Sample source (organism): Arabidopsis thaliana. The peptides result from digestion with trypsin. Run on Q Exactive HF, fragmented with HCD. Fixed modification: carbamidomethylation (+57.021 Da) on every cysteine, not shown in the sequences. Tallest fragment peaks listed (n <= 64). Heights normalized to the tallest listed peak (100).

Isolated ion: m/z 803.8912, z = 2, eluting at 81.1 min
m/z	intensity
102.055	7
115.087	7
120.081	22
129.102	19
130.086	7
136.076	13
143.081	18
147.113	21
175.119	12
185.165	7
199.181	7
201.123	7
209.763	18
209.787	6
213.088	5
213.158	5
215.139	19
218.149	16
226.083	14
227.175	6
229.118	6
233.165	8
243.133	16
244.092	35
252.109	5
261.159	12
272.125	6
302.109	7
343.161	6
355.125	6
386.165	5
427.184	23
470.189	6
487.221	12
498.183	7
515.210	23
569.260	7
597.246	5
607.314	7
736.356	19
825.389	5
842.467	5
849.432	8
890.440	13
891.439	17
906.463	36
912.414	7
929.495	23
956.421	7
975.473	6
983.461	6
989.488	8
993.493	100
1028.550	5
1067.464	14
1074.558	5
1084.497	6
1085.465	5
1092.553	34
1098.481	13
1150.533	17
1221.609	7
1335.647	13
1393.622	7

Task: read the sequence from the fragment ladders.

In neutral form, the 2+ precursor at m/z 803.8912 has a mass of 1605.768 Da.

Reading from the C-terminal end, the y series starts at water plus a proton (19.018):
y1 147.113: +128.095 = K
y2 218.149: +71.036 = A
y? 607.314: +389.165 = an unread stretch
y? 736.356: +129.042 = E
y? 849.432: +113.076 = L/I
y? 906.463: +57.031 = G
y? 993.493: +87.030 = S
y? 1092.553: +99.060 = V
y? 1221.609: +129.056 = E
y? 1335.647: +114.038 = N
Gap between the last y ion and the whole peptide (MH+): 271.13 = perhaps D + R (order unknown)

Take a proton (1.007) as the start and read the b series from the N-terminus:
b2 143.081: +142.074 = maybe A + A
b3 272.125: +129.044 = E
b4 386.165: +114.040 = N
b5 515.210: +129.045 = E

These singly charged ions give only part of the sequence: [142.074]ENEVSGLE[389.165]AK. Leu and Ile weigh the same, so both are written L.

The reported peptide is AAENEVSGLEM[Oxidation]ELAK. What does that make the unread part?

- AA: calculated 142.074, observed 142.074
- M[Oxidation]EL: calculated 389.162, observed 389.165
Total: 1605.756 Da calculated, 1605.768 Da from the precursor.

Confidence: 0.90
Peak annotations:
* 102.055 = imm(E)
* 115.087 = a2
* 129.102 = y1-H2O
* 130.086 = y1-NH3
* 143.081 = b2
* 147.113 = y1
* 201.123 = y2-NH3
* 215.139 = int LE-CO
* 218.149 = y2
* 226.083 = int EN-H2O
* 229.118 = int EV
* 243.133 = int LE
* 244.092 = int EN
* 272.125 = b3
* 343.161 = int NEV
* 386.165 = b4
* 498.183 = b5-NH3
* 515.210 = b5
* 597.246 = b6-NH3
* 607.314 = y5
* 736.356 = y6
* 842.467 = y8-CH4SO
* 849.432 = y7
* 906.463 = y8
* 929.495 = y9-CH4SO
* 975.473 = y9-H2O
* 993.493 = y9
* 1074.558 = y10-H2O
* 1092.553 = y10
* 1221.609 = y11
* 1335.647 = y12